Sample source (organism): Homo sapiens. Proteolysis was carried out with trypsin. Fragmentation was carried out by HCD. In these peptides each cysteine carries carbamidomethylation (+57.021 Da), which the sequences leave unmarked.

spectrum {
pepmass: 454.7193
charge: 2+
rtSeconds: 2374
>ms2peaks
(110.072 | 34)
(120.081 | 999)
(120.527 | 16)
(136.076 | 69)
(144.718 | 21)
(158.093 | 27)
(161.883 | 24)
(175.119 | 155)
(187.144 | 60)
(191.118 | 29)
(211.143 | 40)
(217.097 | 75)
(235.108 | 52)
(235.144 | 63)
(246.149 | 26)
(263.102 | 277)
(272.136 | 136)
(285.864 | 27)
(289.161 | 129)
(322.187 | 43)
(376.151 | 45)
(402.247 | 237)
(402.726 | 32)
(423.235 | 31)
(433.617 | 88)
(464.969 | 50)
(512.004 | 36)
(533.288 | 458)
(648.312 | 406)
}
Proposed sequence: (ac)-AFDMINR [99%]
Modified residues: acetylation on the N-terminus
Formula: C39H61N11O12S
Calculated mass: 907.4222 Da
Intensity explained: 79%
Bond coverage: 5 of 6
Organism: Homo sapiens
Precursor neutral mass: 907.424 Da
Fragment ions: imm. F at 120.08, y4 at 533.29, y5 at 648.31, internal-FD at 263.10, y3 at 402.25, y1 at 175.12, y2-17 at 272.14, y2 at 289.16, internal-FD-28 at 235.11, b3 at 376.15, y1-17 at 158.09